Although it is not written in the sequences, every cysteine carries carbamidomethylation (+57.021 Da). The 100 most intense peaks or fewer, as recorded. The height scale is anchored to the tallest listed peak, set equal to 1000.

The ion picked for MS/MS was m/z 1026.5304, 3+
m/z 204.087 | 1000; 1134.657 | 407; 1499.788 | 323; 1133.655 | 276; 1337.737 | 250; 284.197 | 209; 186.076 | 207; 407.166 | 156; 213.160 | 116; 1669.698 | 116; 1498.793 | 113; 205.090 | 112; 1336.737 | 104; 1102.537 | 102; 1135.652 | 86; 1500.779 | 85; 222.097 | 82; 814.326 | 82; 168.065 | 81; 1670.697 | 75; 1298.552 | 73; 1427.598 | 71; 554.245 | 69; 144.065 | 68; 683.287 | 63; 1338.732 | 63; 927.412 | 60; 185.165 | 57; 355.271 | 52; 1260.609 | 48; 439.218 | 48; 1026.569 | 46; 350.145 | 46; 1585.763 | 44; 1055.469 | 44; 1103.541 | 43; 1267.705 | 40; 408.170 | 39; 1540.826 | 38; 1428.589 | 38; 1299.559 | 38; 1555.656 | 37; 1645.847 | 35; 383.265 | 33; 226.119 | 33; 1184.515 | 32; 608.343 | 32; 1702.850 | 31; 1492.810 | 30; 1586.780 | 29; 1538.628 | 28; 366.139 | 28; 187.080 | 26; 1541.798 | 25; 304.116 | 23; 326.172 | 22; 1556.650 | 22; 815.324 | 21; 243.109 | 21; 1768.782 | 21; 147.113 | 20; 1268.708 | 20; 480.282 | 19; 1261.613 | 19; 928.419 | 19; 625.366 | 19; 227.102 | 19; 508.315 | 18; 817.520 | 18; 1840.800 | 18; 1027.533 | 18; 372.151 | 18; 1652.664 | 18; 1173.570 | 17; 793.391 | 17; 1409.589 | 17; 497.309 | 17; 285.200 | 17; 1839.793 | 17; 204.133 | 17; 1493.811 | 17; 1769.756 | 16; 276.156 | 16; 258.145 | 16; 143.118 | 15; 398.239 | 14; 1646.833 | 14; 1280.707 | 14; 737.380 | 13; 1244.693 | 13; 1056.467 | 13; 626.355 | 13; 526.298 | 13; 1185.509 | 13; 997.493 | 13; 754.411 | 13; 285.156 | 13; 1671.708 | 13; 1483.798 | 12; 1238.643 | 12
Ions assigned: 147.113 y1+ +K, 204.133 y2+ +G, 1102.537 y11+, 1173.570 y12+ +A, 1260.609 y13+ +S, 1585.763 y16+ +PEV, 793.391 y16++, 1267.705 b14+, 1492.810 b16+ +PQ, 226.119 b3-NH3+, 1103.541 y11+ M+1, 1261.613 y13+ M+1, 1268.708 b14+ M+1, 1493.811 b16+ M+1
Matches:
  GGKPGLTVAGSIQTPQPEVSAPSANTEGLEGK (prob. 0.90)
Formula: C131H217N37O48 | Calculated monoisotopic mass: 3076.5677 Da | Explained intensity: 7% | From protein: AHNAK nucleoprotein (AHNAK, A0A3Q1NE82) | Position in protein: 340-371 | Species: Bos taurus
Another precursor seems to contribute: VLAVNQENEQLMEDYEK, 2+, precursor 1026.48. Ions: 213.160 b2+, 276.156 y2+, 284.197 b3+, 383.265 b4+, 439.218 y3+, 497.309 b5+, 554.245 y4+, 625.366 b6+, 683.287 y5+, 754.411 b7+, 814.326 y6+, 927.412 y7+, 997.493 b9+, 1055.469 y8+, 1184.515 y9+, 1238.643 b11+, 1298.552 y10+, 1427.598 y11+, 1555.656 y12+, 1669.698 y13+, 1839.793 y15+

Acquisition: The material is from Bos taurus. Sample details: material: anterior pituitary; time: 21 weeks of age. Enzyme used for proteolysis: trypsin. Mass spectrometer Q Exactive HF, fragmentation HCD.